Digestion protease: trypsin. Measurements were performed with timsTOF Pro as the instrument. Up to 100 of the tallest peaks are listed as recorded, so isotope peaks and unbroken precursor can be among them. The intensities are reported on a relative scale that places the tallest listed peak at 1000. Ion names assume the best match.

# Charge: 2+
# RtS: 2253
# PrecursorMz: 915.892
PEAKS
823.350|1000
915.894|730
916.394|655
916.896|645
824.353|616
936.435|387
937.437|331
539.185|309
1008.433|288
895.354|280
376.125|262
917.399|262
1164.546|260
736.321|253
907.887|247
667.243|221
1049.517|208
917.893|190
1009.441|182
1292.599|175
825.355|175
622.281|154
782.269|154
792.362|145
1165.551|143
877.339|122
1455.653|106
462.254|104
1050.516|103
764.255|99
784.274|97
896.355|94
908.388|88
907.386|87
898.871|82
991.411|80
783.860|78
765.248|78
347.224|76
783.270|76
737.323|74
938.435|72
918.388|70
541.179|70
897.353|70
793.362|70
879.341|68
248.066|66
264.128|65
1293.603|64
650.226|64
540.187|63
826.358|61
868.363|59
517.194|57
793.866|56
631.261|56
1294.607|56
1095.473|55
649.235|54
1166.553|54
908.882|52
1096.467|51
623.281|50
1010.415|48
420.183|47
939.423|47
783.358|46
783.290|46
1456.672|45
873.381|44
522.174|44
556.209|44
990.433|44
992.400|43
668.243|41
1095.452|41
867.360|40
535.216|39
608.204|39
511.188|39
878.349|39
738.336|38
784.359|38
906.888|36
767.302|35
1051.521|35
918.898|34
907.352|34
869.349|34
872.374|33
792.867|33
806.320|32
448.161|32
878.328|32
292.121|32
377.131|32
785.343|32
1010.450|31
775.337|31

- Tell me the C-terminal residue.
  That is lysine (K).

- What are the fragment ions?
  347.224 y3 | 462.254 y4 | 622.281 y5 | 736.321 y6 | 823.350 y7 | 936.435 y8 | 1049.517 y9 | 1164.546 y10 | 1292.599 y11 | 1455.653 y12 | 792.362 y13(2+) | 872.374 y14(2+) | 248.066 b2 | 376.125 b3 | 539.185 b4 | 667.243 b5 | 782.269 b6 | 895.354 b7 | 1008.433 b8 | 1095.473 b9 | 806.320 y7-17 | 783.358 y13-18(2+) | 649.235 b5-18 | 764.255 b6-18 | 765.248 b6-17 | 877.339 b7-18 | 878.328 b7-17 | 990.433 b8-18 | 991.411 b8-17 | 511.188 a4 | 867.360 a7 | 906.888 precursor-18(2+) | 907.386 precursor-17(2+) | 915.894 precursor(2+) | 420.183 internal QYQ | 377.131 b3 13C | 540.187 b4 13C | 623.281 y5 13C | 668.243 b5 13C | 737.323 y6 13C | 783.270 b6 13C | 783.860 y13-18(2+) 13C | 784.359 y13-18(2+) 13C2 | 792.867 y13(2+) 13C | 824.353 y7 13C | 825.355 y7 13C2 | 826.358 y7 13C3 | 878.349 b7-18 13C | 896.355 b7 13C | 897.353 b7 13C2 | 916.394 precursor(2+) 13C | 916.896 precursor(2+) 13C2 | 917.399 precursor(2+) 13C3 | 937.437 y8 13C | 938.435 y8 13C2 | 1009.441 b8 13C | 1010.450 b8 13C2 | 1050.516 y9 13C | 1051.521 y9 13C2 | 1096.467 b9 13C | 1165.551 y10 13C | 1166.553 y10 13C2 | 1293.603 y11 13C | 1294.607 y11 13C2

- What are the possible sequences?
  SC[+57.0215]QYQDLLSNC[+57.0215]DSLK [99%]

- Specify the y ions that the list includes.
  y3, y4, y5, y6, y7, y8, y9, y10, y11, y12, y13 and y14.